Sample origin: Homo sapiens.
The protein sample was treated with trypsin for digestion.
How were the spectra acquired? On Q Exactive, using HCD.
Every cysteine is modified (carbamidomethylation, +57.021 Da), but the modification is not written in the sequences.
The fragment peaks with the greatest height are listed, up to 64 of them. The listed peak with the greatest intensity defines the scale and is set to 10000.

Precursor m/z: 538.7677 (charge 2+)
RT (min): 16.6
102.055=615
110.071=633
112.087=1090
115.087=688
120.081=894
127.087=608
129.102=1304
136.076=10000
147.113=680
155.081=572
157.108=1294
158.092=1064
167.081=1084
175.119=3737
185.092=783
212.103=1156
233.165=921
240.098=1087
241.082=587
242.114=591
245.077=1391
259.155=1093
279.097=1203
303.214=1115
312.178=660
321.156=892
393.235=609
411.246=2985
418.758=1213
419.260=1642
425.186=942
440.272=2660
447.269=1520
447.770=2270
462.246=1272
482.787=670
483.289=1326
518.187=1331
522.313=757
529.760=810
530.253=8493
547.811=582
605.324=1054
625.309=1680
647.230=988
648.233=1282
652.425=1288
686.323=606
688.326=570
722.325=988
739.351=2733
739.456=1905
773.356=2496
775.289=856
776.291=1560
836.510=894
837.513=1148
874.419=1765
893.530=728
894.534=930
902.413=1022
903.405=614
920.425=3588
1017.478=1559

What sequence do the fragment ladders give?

Precursor at m/z 538.7677 and 2+, hence neutral mass 1075.521 Da.

Stepping through the y ions from the C-terminus, beginning from water plus a proton (19.018):
y1 175.119: +156.101 = R
y ion 686.323: +511.204 = unidentified residues
y ion 773.356: +87.033 = S
y ion 920.425: +147.069 = F
Step from the final y ion to the whole peptide (MH+): 156.10 = R

b ions read from the N-terminal end; the starting point is a proton (1.007):
b ion 462.246: +461.239 = unidentified residues
b ion 625.309: +163.063 = Y
b ion 739.351: +114.042 = N
b ion 902.413: +163.062 = Y
Step from the final b ion to the whole peptide (MH+ - H2O): 156.10 = R

Joining the ladders at b 462.246 and y 686.323: 71.03 = A

The assignment is RFSAYNYR, and calculation gives its mass as 1075.520 Da.

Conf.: high, 99%
Assigned peaks: imm R-17 = 112.087, imm F = 120.081, imm Y = 136.076, y1-18 = 157.108, y1-17 = 158.092, y1 = 175.119, y2-17 = 321.156, b4 = 462.246, parent-18^2 = 529.760, parent-17^2 = 530.253, b5 = 625.309, y5 = 686.323, b6-17 = 722.325, b6 = 739.351, y6 = 773.356, a7 = 874.419, b7 = 902.413, y7-17 = 903.405, y7 = 920.425